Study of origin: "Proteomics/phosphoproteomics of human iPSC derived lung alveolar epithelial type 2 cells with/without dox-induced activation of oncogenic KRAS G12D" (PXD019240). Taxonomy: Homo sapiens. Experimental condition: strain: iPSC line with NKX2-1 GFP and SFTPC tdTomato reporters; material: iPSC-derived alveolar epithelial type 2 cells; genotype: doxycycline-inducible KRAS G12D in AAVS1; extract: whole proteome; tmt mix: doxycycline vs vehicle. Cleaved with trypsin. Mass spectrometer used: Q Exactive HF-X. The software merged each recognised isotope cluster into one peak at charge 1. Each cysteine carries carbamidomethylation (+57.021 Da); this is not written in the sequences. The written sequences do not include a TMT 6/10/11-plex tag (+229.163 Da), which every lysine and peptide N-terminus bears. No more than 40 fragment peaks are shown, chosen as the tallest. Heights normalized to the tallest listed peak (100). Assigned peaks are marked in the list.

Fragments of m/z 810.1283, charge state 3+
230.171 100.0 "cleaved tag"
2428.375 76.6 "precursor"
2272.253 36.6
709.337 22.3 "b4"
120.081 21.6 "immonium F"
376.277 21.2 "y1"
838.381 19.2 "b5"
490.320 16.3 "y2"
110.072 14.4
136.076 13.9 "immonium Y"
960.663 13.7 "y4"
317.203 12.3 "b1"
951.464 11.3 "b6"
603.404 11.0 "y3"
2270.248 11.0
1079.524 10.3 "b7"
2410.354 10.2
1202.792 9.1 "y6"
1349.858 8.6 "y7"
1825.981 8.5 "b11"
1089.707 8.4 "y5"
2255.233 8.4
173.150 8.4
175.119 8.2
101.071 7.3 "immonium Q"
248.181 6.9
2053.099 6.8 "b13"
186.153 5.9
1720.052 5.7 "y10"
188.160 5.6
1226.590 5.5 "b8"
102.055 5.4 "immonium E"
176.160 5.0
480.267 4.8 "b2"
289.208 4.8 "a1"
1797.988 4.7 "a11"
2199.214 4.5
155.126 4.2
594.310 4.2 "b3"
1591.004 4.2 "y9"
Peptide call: SYNDELQFLEKINK
Estimated confidence: 99%
Modifications: only the fixed ones | Formula: C102[13C]12H181N22[15N]3O32 | Calculated mass: 2427.3618 Da | Share of listed intensity explained: 77% | Bonds covered: 13 of 13 | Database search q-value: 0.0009 | Organism: Homo sapiens | Observed mass: 2427.363 Da | Residues whose order the peaks leave open: none